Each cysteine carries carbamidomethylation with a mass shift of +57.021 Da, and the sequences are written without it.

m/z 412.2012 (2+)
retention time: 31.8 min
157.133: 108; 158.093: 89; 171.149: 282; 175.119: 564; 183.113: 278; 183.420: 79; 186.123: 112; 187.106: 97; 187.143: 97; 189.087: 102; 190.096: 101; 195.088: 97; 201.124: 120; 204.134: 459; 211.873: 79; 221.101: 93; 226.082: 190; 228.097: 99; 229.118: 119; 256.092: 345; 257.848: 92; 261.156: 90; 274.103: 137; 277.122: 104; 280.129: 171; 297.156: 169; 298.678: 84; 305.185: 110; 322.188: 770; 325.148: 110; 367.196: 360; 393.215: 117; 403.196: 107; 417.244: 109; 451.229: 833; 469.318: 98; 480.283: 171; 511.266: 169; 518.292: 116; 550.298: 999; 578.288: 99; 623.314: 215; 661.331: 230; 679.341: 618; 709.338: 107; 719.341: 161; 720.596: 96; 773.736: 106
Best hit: GSEVEFR (high)
Modified residues: none; Chemical formula: C35H54N10O13; Theoretical neutral mass: 822.3872 Da; Matched intensity: 49%; Backbone bonds with an ion: 5 of 6; Residues the ladder does not order: G1-S2
Peak assignments:
mz,ion
175.119,y(1)
322.188,y(2)
451.229,y(3)
550.298,y(4)
679.341,y(5)
274.103,b(3)
158.093,y(1)-NH3
661.331,y(5)-H2O
256.092,b(3)-H2O
403.196,precursor-H2O++
201.124,EV-CO internal
229.118,EV internal

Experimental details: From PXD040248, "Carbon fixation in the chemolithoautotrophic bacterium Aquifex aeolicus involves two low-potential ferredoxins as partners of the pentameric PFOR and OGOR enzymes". Material from Aquifex aeolicus was analysed. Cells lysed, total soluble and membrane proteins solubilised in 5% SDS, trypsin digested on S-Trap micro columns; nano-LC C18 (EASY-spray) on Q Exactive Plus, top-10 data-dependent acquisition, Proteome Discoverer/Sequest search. Experimental condition: strain: VF5; material: cells; medium: SME mineral medium with H2/CO2 and thiosulfate; time: late exponential phase; extract: soluble fraction. Cleaved with trypsin. Fragmentation type: HCD.